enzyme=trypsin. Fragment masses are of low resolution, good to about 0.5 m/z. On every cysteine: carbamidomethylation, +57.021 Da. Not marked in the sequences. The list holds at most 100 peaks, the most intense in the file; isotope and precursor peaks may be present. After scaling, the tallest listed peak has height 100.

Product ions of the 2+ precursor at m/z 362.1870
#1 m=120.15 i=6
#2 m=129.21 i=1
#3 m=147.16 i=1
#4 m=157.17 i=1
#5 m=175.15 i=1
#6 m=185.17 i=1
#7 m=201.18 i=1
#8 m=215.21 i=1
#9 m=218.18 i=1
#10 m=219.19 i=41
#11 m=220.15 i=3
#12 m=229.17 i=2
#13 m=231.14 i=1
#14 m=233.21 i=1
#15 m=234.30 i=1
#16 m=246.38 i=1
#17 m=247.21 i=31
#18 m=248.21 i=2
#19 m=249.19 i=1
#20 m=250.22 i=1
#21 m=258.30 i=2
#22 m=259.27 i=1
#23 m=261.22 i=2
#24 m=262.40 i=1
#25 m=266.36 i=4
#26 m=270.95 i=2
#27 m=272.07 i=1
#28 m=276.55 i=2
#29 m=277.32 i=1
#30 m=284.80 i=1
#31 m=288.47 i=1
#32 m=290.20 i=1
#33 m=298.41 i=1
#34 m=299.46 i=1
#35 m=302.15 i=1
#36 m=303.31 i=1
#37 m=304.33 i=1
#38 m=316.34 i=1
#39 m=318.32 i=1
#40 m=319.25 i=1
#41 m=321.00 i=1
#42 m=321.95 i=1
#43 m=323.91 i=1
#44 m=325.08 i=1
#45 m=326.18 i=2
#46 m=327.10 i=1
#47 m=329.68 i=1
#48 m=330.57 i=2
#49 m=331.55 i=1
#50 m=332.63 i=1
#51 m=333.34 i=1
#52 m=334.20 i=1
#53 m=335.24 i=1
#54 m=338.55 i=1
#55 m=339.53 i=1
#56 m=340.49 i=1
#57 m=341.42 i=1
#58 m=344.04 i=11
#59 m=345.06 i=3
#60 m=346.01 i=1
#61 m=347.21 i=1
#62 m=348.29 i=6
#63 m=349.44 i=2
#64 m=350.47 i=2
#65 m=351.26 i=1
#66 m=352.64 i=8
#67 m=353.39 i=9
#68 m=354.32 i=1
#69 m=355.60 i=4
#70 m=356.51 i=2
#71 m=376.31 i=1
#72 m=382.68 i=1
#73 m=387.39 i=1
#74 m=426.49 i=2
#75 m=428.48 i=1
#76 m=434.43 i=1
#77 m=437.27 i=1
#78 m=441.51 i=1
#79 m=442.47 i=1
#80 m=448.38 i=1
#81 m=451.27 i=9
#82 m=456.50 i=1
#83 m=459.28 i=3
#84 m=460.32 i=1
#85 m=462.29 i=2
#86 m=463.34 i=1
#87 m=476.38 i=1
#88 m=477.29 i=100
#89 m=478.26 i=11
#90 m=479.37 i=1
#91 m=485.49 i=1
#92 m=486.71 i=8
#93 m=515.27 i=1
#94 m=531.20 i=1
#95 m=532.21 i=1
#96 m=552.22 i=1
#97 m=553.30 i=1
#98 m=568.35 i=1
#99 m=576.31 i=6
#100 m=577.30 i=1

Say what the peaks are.
a2 at 219.19, b2-H2O at 229.17, b2 at 247.21, y3 at 261.22, precursor-H2O++ at 353.39, y5-H2O at 459.28, y5-H2O iso1 at 460.32, y5 at 477.29, y5 iso1 at 478.26, y6 at 576.31

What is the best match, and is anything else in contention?
1. FVESGGK (confidence 0.99)